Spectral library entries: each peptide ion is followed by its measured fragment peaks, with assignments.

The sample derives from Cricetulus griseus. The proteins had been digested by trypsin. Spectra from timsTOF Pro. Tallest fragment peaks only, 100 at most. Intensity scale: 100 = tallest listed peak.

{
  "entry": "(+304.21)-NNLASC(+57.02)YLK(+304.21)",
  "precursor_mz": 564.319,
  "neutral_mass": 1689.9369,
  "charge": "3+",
  "peaks": [[105.07, 2], [112.03, 2], [120.08, 7], [136.08, 50, "imm Y"], [152.10, 2], [155.11, 2], [173.15, 4], [175.14, 4], [185.07, 4], [196.01, 1], [210.09, 2], [219.14, 7], [221.13, 5], [229.09, 2], [230.17, 2], [231.04, 4], [235.13, 4], [237.09, 9], [253.24, 84], [255.25, 98], [259.26, 86], [261.27, 95], [265.28, 100], [277.18, 3], [287.15, 3], [305.22, 3, "intact tag"], [311.21, 2], [313.25, 2], [317.15, 2], [337.18, 3], [353.20, 2], [369.89, 1], [388.29, 1], [391.26, 2, "a1"], [392.25, 2], [405.31, 1], [408.27, 1], [409.14, 2], [418.27, 2], [419.26, 21, "b1"], [427.25, 1], [434.27, 2], [450.32, 2], [451.32, 15, "y1"], [483.24, 1], [488.28, 4], [505.31, 13, "a2"], [532.30, 6], [533.30, 56, "b2"], [562.33, 2], [572.34, 2], [574.37, 2], [593.23, 1], [597.35, 2], [601.35, 3], [618.39, 4, "a3"], [646.38, 18, "b3"], [672.39, 1], [684.41, 3], [689.42, 1, "a4"], [717.42, 10, "b4"], [727.47, 7, "y3"], [750.41, 1], [769.43, 3], [776.46, 2], [781.52, 1], [786.44, 2, "b5-H2O"], [805.45, 1], [873.48, 1], [887.49, 3, "y4"], [923.59, 1], [927.52, 1], [936.49, 1], [942.39, 1], [976.52, 2], [1038.63, 2]]
}
Chance of being right: 99%

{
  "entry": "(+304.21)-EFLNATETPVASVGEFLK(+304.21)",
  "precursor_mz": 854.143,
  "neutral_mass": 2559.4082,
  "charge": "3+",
  "peaks": [[102.06, 9, "imm E"], [120.08, 38, "imm F"], [121.09, 9, "imm F iso1"], [137.07, 7], [141.09, 6], [147.09, 5], [158.10, 7], [169.13, 38], [186.09, 4], [191.12, 7], [197.13, 10], [200.12, 4], [203.11, 7], [213.11, 10], [230.17, 4], [253.24, 82], [255.25, 87], [259.27, 95], [261.27, 93], [265.28, 100], [271.14, 13], [287.19, 15], [305.21, 9, "intact tag"], [312.15, 8], [313.21, 12], [314.17, 6], [317.18, 27], [320.22, 4], [333.14, 11], [341.21, 12], [365.29, 8], [369.25, 6], [373.23, 9], [388.28, 4], [397.16, 4], [404.74, 4], [405.22, 6], [432.27, 4], [451.32, 23, "y1"], [453.18, 6], [454.22, 8], [481.23, 5], [481.77, 8], [491.26, 8], [522.36, 5], [534.26, 5], [542.32, 4, "y7++"], [546.29, 5], [564.40, 11, "y2"], [581.33, 10, "b2"], [588.30, 8], [595.87, 6], [596.80, 8], [597.31, 12], [619.30, 4], [623.34, 13], [630.45, 5], [637.35, 6], [648.40, 5], [649.34, 4], [694.40, 5, "b3"], [703.46, 4], [711.48, 18, "y3"], [720.45, 4], [734.87, 5], [748.44, 4], [759.43, 4], [769.41, 8], [792.63, 5], [798.91, 4], [808.47, 15, "b4"], [822.50, 4, "y4-H2O"], [841.53, 5], [845.49, 6], [867.52, 10], [879.48, 12, "b5"], [881.50, 4], [897.53, 49, "y5"], [931.53, 5], [953.48, 4], [978.55, 4], [1038.61, 4], [1064.57, 4], [1067.58, 6], [1083.65, 11, "y7"], [1092.59, 7], [1109.58, 8, "b7"], [1132.59, 5], [1154.67, 4, "y8"], [1163.63, 26], [1186.74, 4], [1210.65, 15, "b8"], [1217.78, 14], [1249.64, 8], [1266.60, 8], [1388.77, 9], [1414.74, 6], [1546.83, 9, "b12-H2O"], [1607.81, 6], [2291.91, 6]]
}
Chance of being right: 99%